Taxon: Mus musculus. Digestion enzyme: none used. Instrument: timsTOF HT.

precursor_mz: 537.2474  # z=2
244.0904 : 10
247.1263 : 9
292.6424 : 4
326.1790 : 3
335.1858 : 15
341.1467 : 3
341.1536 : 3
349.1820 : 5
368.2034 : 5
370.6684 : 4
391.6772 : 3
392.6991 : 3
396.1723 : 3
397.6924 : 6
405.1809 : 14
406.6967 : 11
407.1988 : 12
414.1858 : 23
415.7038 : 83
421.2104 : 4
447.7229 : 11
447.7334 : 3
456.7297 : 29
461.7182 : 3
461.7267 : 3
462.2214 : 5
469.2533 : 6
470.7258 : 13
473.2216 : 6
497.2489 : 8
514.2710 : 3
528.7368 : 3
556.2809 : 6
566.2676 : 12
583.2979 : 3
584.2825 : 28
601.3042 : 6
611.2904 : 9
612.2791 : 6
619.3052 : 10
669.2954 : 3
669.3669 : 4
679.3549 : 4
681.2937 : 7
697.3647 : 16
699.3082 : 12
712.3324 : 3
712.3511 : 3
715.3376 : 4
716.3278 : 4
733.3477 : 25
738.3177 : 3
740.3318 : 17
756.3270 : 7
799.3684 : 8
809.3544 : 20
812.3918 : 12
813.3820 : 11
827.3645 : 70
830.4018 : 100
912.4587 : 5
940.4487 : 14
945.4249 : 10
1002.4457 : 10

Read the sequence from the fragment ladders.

At charge 2+, a precursor m/z of 537.2474 gives a neutral mass of 1072.480 Da.

y ladder from the C-terminus, baseline water + proton = 19.018:
y2 247.1263: +228.1085 = maybe D + L/I, or E + V, or M + P; order not shown
y ion 619.3052: +372.1789 = an open gap
y ion 733.3477: +114.0425 = N
y ion 830.4018: +97.0541 = P
y ion 945.4249: +115.0231 = D
y ion 1002.4457: +57.0208 = G
The gap from the last y ion to the whole peptide (MH+) is 71.04, which corresponds to A

b series, N-terminal residue first, counted from a proton (1.007):
b ion 244.0904: +243.0831 = maybe D + Q, or E + N, or G + W; order not shown
b ion 341.1467: +97.0563 = P
b ion 611.2904: +270.1437 = maybe N + R; order not shown
b ion 740.3318: +129.0414 = E
b ion 827.3645: +87.0327 = S
b ion 940.4487: +113.0842 = L/I
Whole peptide (MH+, less water) minus the last b ion: 115.03 = D

Across the two ladders, b 611.2904 to the complement of y 619.3052: 156.10 = R

The peptide AGDPNRESLD is the match, with a theoretical mass of 1072.479 Da. The mass differences alone cannot distinguish L from I.

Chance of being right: 99%
Fragment matches: 244.0904 -> b3, 247.1263 -> y2, 341.1467 -> b4, 368.2034 -> PNR internal, 370.6684 -> b7++, 405.1809 -> b8-H2O++, 406.6967 -> y7-H2O++, 414.1858 -> b8++, 415.7038 -> y7++, 461.7267 -> b9-H2O++, 470.7258 -> b9++, 473.2216 -> y8++, 497.2489 -> PNRE internal, 528.7368 -> precursor-NH3++, 583.2979 -> a6, 584.2825 -> PNRES internal, 611.2904 -> b6, 619.3052 -> y5, 697.3647 -> PNRESL internal, 712.3324 -> a7, 715.3376 -> y6-H2O, 716.3278 -> y6-NH3, 733.3477 -> y6, 740.3318 -> b7, 799.3684 -> a8, 809.3544 -> b8-H2O, 812.3918 -> y7-H2O, 813.3820 -> y7-NH3, 827.3645 -> b8, 830.4018 -> y7, 912.4587 -> a9, 940.4487 -> b9, 945.4249 -> y8, 1002.4457 -> y9